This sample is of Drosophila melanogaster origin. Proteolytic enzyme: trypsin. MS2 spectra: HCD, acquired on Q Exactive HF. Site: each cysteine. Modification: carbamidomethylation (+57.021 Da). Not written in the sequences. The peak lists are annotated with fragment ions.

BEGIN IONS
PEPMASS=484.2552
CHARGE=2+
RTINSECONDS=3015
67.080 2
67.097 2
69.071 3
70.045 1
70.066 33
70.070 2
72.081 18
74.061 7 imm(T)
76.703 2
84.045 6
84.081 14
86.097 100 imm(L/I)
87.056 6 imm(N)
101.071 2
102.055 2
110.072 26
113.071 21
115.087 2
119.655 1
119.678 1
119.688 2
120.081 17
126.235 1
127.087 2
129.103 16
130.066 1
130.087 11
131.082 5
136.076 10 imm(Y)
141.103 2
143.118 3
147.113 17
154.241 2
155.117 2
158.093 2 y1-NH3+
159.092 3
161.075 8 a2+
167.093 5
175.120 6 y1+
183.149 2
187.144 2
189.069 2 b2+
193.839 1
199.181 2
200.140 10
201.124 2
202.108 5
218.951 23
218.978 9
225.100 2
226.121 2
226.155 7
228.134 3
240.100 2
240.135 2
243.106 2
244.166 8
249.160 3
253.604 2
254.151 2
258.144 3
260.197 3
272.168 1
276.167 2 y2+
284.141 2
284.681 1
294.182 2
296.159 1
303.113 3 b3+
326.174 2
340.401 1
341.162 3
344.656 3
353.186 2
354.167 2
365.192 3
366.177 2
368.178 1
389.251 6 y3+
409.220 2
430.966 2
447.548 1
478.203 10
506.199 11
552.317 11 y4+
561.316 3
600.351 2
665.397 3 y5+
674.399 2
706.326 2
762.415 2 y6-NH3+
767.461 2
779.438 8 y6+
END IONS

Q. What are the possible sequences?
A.
  GMNLYLTR - confident

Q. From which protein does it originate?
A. Puromycin-sensitive aminopeptidase (Psa-RC, E8NH92), residues 623 to 630; the same sequence is also encoded elsewhere (other genes: 3).